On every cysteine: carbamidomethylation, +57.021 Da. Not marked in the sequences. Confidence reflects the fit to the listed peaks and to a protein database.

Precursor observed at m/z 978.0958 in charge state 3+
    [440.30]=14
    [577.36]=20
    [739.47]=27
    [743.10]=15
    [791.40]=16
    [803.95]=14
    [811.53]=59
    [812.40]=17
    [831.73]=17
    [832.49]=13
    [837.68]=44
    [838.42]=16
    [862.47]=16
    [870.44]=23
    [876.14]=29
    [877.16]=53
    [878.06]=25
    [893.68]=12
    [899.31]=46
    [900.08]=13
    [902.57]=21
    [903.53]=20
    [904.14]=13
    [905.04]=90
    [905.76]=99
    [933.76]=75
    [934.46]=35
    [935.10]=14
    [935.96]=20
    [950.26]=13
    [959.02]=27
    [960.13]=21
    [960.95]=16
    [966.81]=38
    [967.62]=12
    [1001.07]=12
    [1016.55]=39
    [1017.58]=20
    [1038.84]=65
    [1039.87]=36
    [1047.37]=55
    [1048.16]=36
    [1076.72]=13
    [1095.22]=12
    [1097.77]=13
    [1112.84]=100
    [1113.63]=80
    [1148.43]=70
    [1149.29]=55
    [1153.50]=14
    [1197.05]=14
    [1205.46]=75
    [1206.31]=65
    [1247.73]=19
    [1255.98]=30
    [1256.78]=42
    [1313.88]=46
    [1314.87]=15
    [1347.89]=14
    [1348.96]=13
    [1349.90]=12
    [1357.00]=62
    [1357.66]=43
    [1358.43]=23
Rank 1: GYSDTNAMQVIMHEAMHNYGLEHAGR
ID confidence: 99%
Calculated monoisotopic mass: 2931.2851 Da
Share of listed intensity explained: 45%
Neutral mass: 2931.266 Da
Stretches of unproven order: G1-Y2, S3-D4, Q9-V10, E14-M16, G20-E22, H23-R26
Interpreted peaks:
    [440.30]=14 y4
    [577.36]=20 y10^2
    [739.47]=27 y7
    [743.10]=15 y13^2
    [791.40]=16 unassigned
    [803.95]=14 y21^3
    [811.53]=59 y14^2
    [812.40]=17 unassigned
    [831.73]=17 unassigned
    [832.49]=13 unassigned
    [837.68]=44 y22^3
    [838.42]=16 unassigned
    [862.47]=16 unassigned
    [870.44]=23 unassigned
    [876.14]=29 unassigned
    [877.16]=53 y15^2
    [878.06]=25 unassigned
    [893.68]=12 unassigned
    [899.31]=46 unassigned
    [900.08]=13 unassigned
    [902.57]=21 y8
    [903.53]=20 unassigned
    [904.14]=13 unassigned
    [905.04]=90 y24^3
    [905.76]=99 unassigned
    [933.76]=75 y16^2
    [934.46]=35 unassigned
    [935.10]=14 unassigned
    [935.96]=20 unassigned
    [950.26]=13 unassigned
    [959.02]=27 b17^2
    [960.13]=21 unassigned
    [960.95]=16 unassigned
    [966.81]=38 unassigned
    [967.62]=12 unassigned
    [1001.07]=12 unassigned
    [1016.55]=39 y9
    [1017.58]=20 y9 13C
    [1038.84]=65 unassigned
    [1039.87]=36 unassigned
    [1047.37]=55 y18^2
    [1048.16]=36 unassigned
    [1076.72]=13 unassigned
    [1095.22]=12 unassigned
    [1097.77]=13 b19^2
    [1112.84]=100 y19^2
    [1113.63]=80 unassigned
    [1148.43]=70 y20^2
    [1149.29]=55 unassigned
    [1153.50]=14 y10
    [1197.05]=14 unassigned
    [1205.46]=75 y21^2
    [1206.31]=65 unassigned
    [1247.73]=19 unassigned
    [1255.98]=30 y22^2
    [1256.78]=42 unassigned
    [1313.88]=46 unassigned
    [1314.87]=15 unassigned
    [1347.89]=14 unassigned
    [1348.96]=13 unassigned
    [1349.90]=12 unassigned
    [1357.00]=62 y24^2
    [1357.66]=43 unassigned
    [1358.43]=23 unassigned

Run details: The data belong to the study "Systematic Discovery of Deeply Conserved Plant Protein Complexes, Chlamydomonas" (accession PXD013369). Source organism: Chlamydomonas reinhardtii. Sample details: run type: fraction series; strain: UTEX 2337 (cell wall-less); material: whole cells; extract: nuclear extract (CelLytic PN kit); method: size exclusion fractionation (BioSep-SEC-s4000), Orbitrap Fusion; fraction: 34. Proteins were proteolysed with trypsin. Fragment m/z values are accurate only to about 0.5.